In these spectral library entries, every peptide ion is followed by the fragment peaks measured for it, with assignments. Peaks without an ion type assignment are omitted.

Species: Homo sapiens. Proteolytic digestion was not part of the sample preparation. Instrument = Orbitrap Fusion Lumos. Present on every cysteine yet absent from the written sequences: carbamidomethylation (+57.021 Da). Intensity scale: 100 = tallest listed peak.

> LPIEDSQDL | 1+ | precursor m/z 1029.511
[
183.149 75 = a(2)
211.144 100 = b(2)
216.097 12 = internal SQ
324.227 20 = b(3)
331.123 28 = internal DSQ
340.186 60 = internal PIE
445.194 13 = y(4)-NH3
453.269 32 = b(4)
455.213 70 = internal PIED
542.245 13 = internal PIEDS
568.295 58 = b(5)
655.326 25 = b(6)
670.306 20 = internal PIEDSQ
898.408 28 = b(8)
916.426 25 = y(8)
]
Estimated probability: 99%